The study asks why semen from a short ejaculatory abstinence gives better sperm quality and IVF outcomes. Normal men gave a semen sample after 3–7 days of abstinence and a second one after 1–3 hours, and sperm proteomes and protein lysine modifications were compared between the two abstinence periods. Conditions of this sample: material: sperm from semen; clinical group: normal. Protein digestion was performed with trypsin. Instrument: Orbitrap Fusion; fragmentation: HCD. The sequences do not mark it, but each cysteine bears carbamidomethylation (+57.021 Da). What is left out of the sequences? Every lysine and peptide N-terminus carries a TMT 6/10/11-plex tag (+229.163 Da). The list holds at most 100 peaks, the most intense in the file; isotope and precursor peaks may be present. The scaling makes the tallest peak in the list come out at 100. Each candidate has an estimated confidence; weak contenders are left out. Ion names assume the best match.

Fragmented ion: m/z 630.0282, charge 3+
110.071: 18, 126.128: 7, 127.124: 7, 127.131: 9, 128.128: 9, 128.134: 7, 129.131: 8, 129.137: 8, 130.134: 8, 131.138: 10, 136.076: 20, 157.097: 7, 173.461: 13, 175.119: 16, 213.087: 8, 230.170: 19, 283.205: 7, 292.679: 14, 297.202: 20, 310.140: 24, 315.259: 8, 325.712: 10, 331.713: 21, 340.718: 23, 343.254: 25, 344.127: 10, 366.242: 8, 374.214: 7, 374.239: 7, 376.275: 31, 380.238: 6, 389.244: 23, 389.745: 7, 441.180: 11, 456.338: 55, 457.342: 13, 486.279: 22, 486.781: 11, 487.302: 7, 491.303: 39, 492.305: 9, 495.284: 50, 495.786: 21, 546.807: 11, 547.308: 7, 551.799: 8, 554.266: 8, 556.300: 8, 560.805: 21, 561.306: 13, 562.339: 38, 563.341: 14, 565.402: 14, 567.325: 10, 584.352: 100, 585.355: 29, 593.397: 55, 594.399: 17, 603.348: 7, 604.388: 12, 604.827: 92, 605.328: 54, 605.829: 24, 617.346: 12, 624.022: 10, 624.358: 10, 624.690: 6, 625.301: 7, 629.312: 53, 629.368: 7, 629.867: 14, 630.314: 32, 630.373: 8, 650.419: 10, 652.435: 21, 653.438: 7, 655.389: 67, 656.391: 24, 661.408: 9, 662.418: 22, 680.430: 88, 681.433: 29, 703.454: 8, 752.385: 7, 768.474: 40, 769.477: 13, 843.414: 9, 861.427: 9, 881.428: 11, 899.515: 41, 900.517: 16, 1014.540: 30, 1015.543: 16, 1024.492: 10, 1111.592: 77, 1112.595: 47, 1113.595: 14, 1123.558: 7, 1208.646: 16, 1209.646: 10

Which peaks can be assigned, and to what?
y1 +R at 175.119, y3 +AQ at 374.214, y4 +L at 487.302, y5 +P at 584.352, y5^2 at 292.679, y6 +A at 655.389, y7 +L at 768.474, y8 +M at 899.515, y9 +D at 1014.540, y10 +P at 1111.592, y10^2 at 556.300, y11 +P at 1208.646, y11^2 at 604.827, b1 +L at 343.254, b2 +L at 456.338, b3 +H at 593.397, b3^2 at 297.202, b4 +S at 680.430, b4^2 at 340.718, b5^2 +P at 389.244, b7^2 +PD at 495.284, b8^2 +M at 560.805, b9^2 +L at 617.346, y5-17 at 567.325, b4-18 at 662.418, b4-18^2 at 331.713, b5-18^2 at 380.238, b7-18^2 at 486.279, b8-18^2 at 551.799, a1 at 315.259, a3 at 565.402, a4 at 652.435, precursor-18^3 at 624.022, int. PD at 213.087, int. PPD at 310.140, int. PDM at 344.127, int. PPDM at 441.180, int. PPDML at 554.266, int. PPDMLA at 625.301, Imm-H at 110.071, tag ion at 230.170, reporter ion at 126.128, reporter ion at 127.124, reporter ion at 127.131, reporter ion at 128.128, reporter ion at 128.134, reporter ion at 129.131, reporter ion at 129.137, reporter ion at 130.134, reporter ion at 131.138, b5^2 iso1 at 389.745, b2 iso1 at 457.342, b7-18^2 iso1 at 486.781, b7^2 iso1 at 495.786, b8^2 iso1 at 561.306, y5 iso1 at 585.355, b3 iso1 at 594.399, y11^2 iso1 at 605.328, y11^2 iso2 at 605.829, precursor-18^3 iso1 at 624.358, precursor-18^3 iso2 at 624.690, a4 iso1 at 653.438, y6 iso1 at 656.391, b4 iso1 at 681.433, y7 iso1 at 769.477, y8 iso1 at 900.517, y9 iso1 at 1015.543, y10 iso1 at 1112.595, y10 iso2 at 1113.595, y11 iso1 at 1209.646

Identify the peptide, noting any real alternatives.
LLHSPPDMLAPLAQR [confident, 99%]

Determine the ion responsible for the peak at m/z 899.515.
That peak, m/z 899.515, is y8: the last 8 residues (MLAPLAQR), charge 1+.

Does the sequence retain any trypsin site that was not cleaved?
No missed sites.

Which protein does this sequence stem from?
Adhesion G-protein coupled receptor G2 (ADGRG2, Q8IZP9), residues 408 to 422.